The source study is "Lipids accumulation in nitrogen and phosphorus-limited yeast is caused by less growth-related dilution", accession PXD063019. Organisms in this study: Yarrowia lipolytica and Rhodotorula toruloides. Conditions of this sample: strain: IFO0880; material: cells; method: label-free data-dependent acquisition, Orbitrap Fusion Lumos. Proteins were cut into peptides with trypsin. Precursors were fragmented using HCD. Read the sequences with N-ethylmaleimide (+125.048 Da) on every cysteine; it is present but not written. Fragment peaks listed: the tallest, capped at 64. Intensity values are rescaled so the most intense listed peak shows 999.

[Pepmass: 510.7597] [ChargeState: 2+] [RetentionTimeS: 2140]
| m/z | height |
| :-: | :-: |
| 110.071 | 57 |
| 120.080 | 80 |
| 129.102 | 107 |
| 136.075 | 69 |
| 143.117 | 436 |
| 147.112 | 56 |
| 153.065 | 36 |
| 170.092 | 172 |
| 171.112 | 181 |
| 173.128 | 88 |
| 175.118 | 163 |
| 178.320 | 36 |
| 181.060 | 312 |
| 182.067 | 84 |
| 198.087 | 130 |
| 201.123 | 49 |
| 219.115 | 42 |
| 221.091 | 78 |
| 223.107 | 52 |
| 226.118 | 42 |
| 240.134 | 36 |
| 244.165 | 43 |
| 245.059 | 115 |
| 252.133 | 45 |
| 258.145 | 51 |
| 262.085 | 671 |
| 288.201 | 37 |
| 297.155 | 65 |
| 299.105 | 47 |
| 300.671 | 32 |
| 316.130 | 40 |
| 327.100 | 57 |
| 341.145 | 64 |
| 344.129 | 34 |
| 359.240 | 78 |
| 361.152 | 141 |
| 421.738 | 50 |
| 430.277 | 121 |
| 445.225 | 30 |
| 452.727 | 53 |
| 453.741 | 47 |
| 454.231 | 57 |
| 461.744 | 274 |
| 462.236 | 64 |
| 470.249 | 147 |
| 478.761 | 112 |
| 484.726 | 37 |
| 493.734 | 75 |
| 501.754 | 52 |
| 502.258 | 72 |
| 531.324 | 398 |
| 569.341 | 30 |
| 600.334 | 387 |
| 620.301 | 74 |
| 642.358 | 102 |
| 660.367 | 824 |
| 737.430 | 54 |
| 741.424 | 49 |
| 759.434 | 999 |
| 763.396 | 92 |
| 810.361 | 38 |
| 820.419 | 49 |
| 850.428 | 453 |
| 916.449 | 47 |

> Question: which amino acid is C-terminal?
The residue is arginine (R).

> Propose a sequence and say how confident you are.
NM[+15.9949]VETAAIR (0.99)

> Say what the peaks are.
175.12 y1, 198.09 b2-CH4SO, 245.06 b2-NH3, 262.09 b2, 288.20 y2, 297.16 b3-CH4SO, 344.13 b3-NH3, 359.24 y3, 361.15 b3, 421.74 y8-CH4SO²⁺, 430.28 y4, 445.23 y8-NH3²⁺, 453.74 y8²⁺, 478.76 prec-CH4SO²⁺, 501.75 prec-H2O²⁺, 531.32 y5, 642.36 y6-H2O, 660.37 y6, 741.42 y7-H2O, 759.43 y7

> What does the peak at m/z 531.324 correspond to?
Peak at m/z 531.324, assigned y5: the last 5 residues (TAAIR), charge 1+.

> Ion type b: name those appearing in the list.
b2 and b3.

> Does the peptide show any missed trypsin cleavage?
Count: 0.

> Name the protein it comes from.
40S ribosomal protein S26 (FGENESH: predicted gene_6.258, A0A0K3CG32, Rhodotorula toruloides), residues 84 to 92 (shared; other genes: 2).